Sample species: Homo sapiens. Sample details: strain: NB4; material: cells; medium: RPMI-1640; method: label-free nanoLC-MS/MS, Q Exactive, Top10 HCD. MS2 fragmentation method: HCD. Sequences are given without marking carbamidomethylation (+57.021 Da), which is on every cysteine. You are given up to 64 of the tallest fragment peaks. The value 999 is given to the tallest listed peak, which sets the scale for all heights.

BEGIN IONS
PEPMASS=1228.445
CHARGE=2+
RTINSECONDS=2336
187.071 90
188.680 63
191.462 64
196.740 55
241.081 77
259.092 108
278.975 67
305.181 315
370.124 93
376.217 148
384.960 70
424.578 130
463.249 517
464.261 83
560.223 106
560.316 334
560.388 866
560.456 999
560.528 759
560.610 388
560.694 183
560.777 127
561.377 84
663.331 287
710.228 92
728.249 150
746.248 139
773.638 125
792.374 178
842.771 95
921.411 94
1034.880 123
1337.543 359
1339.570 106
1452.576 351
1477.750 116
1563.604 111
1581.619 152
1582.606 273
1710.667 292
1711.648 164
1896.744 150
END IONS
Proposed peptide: EEEGDGEEEDGDEDEEAESATGK [secure]
Modifications: none
Calculated mass: 2454.8790 Da
Share of listed intensity explained: 41%
Protein match: Prothymosin alpha (PTMA, P06454)
Location: 67-89
Organism: Homo sapiens
Measured neutral mass: 2454.875 Da
Peak annotations: {"y5": 463.249, "y13": 1337.543, "y14": 1452.576, "y3": 305.181, "y16": 1710.667, "y7": 663.331, "y8": 792.374, "y15": 1581.619, "b7-H2O": 728.249, "y18": 1896.744, "y4": 376.217, "b7": 746.248, "y20++": 1034.880, "y15-H2O": 1563.604, "b2": 259.092, "y9": 921.411, "b3-H2O": 370.124, "int. EG": 187.071, "b2-H2O": 241.081}